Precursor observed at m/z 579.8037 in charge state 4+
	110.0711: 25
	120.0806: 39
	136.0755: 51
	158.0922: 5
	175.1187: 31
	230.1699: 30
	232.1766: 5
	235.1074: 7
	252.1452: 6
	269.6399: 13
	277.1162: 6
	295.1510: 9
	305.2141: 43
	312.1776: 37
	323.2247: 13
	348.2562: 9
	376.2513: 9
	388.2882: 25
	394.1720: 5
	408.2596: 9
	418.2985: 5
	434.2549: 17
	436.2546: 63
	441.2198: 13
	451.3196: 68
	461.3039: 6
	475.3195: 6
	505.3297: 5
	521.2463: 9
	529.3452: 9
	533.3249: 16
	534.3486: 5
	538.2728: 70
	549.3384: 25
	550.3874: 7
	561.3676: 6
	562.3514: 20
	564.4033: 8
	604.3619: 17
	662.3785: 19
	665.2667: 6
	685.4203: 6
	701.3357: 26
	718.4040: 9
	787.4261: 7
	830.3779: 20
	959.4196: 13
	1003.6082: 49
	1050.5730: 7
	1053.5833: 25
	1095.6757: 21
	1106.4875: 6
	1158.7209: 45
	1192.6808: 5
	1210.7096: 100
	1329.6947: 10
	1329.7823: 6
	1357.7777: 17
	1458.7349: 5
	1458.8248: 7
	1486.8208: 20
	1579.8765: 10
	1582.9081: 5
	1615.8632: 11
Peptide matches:
1. [TMTpro]-MINK[TMTpro]DFEEYPEHR, confident, 99%
Molecular formula: C91[13C]14H160N22[15N]4O30S
Taxon: Mus musculus
Measured neutral mass: 2315.186 Da
Residues the ladder does not order: N3-K4
Assignments:
imm. H 110.0711
imm. F 120.0806
imm. Y 136.0755
y1-NH3 158.0922
y1 175.1187
y4++ 269.6399
internal-FE 277.1162
y2-NH3 295.1510
cleaved tag 305.2141
y2 312.1776
a1 408.2596
b1 436.2546
y3 441.2198
y4-NH3 521.2463
y4 538.2728
b2 549.3384
internal-NK[TMTpro]D 662.3785
y5 701.3357
y6 830.3779
y7 959.4196
b4 1095.6757
y8 1106.4875
b5 1210.7096
a6 1329.7823
b6 1357.7777
a7 1458.8248
b7 1486.8208
b8 1615.8632

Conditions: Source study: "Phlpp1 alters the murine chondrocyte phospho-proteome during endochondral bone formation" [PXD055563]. Species sampled: Mus musculus. Sample conditions: material: chondrocytes; extract: total protein (unenriched); fraction: 05. Protein digestion was performed with trypsin. Acquisition instrument: Orbitrap Fusion Lumos.